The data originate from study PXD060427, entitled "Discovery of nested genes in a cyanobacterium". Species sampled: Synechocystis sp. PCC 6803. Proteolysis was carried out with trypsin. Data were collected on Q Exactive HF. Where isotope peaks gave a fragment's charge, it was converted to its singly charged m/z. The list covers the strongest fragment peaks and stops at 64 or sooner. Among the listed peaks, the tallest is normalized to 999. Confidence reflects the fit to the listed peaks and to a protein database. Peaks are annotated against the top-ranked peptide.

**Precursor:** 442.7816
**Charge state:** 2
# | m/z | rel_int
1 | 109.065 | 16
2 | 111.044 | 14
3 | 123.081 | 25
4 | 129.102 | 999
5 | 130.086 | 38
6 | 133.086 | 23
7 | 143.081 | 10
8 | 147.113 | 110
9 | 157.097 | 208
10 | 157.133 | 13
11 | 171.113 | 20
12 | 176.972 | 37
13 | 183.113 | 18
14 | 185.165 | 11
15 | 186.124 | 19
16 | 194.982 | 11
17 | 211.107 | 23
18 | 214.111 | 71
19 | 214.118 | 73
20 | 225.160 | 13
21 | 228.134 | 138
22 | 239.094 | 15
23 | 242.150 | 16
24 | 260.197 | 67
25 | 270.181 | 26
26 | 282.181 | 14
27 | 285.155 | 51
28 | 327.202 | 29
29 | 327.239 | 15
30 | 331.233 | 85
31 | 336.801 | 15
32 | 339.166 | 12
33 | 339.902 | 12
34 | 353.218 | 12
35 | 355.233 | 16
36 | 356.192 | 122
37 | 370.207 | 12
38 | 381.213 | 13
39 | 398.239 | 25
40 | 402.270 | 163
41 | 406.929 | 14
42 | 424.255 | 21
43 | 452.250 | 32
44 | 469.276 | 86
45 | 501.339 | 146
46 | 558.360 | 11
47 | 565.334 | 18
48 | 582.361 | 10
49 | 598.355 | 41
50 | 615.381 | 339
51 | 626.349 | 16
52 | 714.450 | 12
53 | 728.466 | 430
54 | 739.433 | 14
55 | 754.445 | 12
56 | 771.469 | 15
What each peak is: 147.113 (y1) | 260.197 (y2) | 331.233 (y3) | 402.270 (y4) | 501.339 (y5) | 615.381 (y6) | 728.466 (y7) | 157.097 (b2) | 270.181 (b3) | 130.086 (y1-NH3) | 598.355 (y6-NH3) | 129.102 (a2) | 143.081 (internal-AA) | 171.113 (internal-VA) | 186.124 (internal-NV-CO) | 214.118 (internal-NV) | 228.134 (internal-LN) | 242.150 (internal-VAA) | 285.155 (internal-NVA) | 327.202 (internal-VLN) | 355.233 (internal-VAAI) | 356.192 (internal-NVAA) | 398.239 (internal-LNVA)
Possible sequences:
  GVLNVAAIK | 99%
Elemental formula: C40H73N11O11
Theoretical neutral mass: 883.5491 Da
Precursor mass error: -0.5 ppm
Matched intensity: 83%
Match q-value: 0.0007
Order not fixed by the main ion series: G1-V2